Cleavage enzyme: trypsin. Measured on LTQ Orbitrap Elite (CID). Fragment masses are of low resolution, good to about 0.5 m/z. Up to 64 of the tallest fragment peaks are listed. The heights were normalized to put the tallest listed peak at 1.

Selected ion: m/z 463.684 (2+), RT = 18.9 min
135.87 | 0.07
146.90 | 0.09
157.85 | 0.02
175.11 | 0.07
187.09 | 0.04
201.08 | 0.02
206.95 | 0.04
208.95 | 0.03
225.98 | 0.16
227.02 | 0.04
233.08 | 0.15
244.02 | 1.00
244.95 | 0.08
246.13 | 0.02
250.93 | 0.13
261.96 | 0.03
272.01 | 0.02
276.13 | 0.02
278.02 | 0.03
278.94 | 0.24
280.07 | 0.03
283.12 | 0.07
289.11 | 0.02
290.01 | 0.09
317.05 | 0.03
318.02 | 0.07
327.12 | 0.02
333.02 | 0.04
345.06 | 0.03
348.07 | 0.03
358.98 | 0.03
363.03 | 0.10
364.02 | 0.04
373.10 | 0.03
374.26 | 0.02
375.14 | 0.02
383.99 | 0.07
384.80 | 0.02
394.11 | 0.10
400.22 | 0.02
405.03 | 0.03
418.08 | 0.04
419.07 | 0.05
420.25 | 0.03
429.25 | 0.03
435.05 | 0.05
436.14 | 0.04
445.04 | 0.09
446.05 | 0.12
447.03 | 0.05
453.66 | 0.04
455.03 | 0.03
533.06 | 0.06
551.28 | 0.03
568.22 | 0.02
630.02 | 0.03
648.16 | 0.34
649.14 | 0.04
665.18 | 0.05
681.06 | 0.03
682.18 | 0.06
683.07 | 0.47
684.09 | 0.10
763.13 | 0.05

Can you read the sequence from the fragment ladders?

With a charge of 2+, the precursor at m/z 463.684 amounts to 925.353 Da as a neutral molecule.

Start at 19.018 (water plus a proton) and follow the y series from the C-terminus:
y1 146.90: +127.88 = K/Q
y2 244.02: +97.12 = P
y3 358.98: +114.96 = D
y5 533.06: +174.08 = perhaps S + S
y6 648.16: +115.10 = D
y7 763.13: +114.97 = D
Subtract the last y ion from the whole peptide (MH+): 163.23 = Y

b-ion ladder, read starting at the N-terminus, from a single proton (1.007):
b2 278.94: +277.93 = a gap that could be D + Y, or F + M, or M + M(+15.99)
b3 394.11: +115.17 = D
b(n) 683.07: +288.96 = a gap that could be C(+57.02) + E
The whole peptide (MH+ - H2O) lies 225.28 above the last b ion, matching a gap that could be K/Q + P

The steps fix YDD<gap 174.08>DP(K/Q), where a mass stands for residues that they leave open.

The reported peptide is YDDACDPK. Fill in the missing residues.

174.08: AC, 174.046 by calculation
Total: 925.349 Da calculated, 925.353 Da from the precursor.

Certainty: secure
Peak annotations:
244.02	y2
683.07	b6
648.16	y6
278.94	b2
225.98	y2-H2O
250.93	a2
684.09	b6 M+1
394.11	b3
445.04	y4-NH3
146.90	y1
533.06	y5
763.13	y7
649.14	y6 M+1
358.98	y3